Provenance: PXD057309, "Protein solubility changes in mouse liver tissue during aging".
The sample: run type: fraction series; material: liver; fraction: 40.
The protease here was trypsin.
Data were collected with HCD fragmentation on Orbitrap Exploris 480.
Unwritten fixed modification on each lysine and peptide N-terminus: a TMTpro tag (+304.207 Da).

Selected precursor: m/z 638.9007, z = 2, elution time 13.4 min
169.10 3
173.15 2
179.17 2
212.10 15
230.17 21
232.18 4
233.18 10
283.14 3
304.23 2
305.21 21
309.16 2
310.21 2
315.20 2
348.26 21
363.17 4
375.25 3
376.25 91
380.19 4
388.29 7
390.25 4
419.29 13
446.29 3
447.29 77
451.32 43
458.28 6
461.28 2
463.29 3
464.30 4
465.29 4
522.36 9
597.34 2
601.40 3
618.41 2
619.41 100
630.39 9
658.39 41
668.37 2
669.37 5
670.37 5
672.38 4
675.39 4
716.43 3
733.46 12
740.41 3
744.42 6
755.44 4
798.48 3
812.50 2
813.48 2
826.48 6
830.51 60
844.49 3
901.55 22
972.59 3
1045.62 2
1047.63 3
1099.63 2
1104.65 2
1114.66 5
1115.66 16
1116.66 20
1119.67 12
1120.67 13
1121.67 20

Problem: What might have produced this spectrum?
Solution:
1. AAPNPAK - high, 99%

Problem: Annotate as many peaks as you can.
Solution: 169.10 internal-AP, 212.10 internal-PN, 283.14 internal-APN, 305.21 whole tag, 309.16 internal-PNP, 348.26 a1, 376.25 b1, 380.19 internal-APNP, 419.29 a2, 447.29 b2, 451.32 y1, 522.36 y2, 601.40 y3-H2O, 619.41 y3, 630.39 parent-NH3^2, 658.39 b4, 716.43 y4-NH3, 733.46 y4, 755.44 b5, 798.48 a6, 813.48 y5-NH3, 826.48 b6, 830.51 y5, 901.55 y6